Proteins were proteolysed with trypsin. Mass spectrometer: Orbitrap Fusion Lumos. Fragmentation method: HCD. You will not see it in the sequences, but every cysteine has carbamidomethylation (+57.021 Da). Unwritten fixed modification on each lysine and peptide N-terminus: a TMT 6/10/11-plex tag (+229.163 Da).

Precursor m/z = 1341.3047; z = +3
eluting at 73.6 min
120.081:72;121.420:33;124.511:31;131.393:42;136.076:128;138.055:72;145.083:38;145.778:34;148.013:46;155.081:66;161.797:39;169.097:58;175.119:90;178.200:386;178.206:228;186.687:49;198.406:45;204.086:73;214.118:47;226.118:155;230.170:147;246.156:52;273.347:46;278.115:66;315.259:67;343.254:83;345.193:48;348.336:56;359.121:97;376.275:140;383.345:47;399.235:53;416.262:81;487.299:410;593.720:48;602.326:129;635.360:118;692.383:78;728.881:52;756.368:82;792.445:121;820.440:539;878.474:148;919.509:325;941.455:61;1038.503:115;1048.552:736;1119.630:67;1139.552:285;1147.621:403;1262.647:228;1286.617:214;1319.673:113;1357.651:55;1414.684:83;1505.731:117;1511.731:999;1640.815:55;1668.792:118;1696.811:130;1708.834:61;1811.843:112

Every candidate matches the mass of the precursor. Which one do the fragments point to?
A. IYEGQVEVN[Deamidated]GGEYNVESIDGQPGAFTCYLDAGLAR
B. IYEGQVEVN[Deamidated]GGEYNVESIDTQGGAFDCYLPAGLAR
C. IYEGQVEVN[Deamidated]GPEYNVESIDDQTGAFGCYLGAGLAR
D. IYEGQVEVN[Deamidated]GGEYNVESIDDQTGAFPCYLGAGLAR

Option A. Tally of matched b and y ions: 26 for A, 17 for B, 14 for C and 17 for D.

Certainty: almost certain
Labelled peaks: 120.081 F immonium | 136.076 Y immonium | 155.081 internal-PG | 175.119 y1 | 214.118 internal-NV | 226.118 internal-QP | 230.170 whole tag | 246.156 y2 | 278.115 internal-YN | 315.259 a1 | 343.254 b1 | 359.121 internal-N[Deamidated]GGE | 399.235 y4-NH3 | 416.262 y4 | 487.299 y5 | 602.326 y6 | 635.360 b3 | 692.383 b4 | 756.368 y14++ | 792.445 a5 | 820.440 b5 | 878.474 y8 | 919.509 b6 | 1038.503 y9 | 1048.552 b7 | 1119.630 a8 | 1139.552 y10 | 1147.621 b8 | 1262.647 b9 | 1286.617 y11 | 1319.673 b10 | 1357.651 y12 | 1414.684 y13 | 1505.731 b12 | 1511.731 y14 | 1668.792 b13 | 1696.811 y16 | 1811.843 y17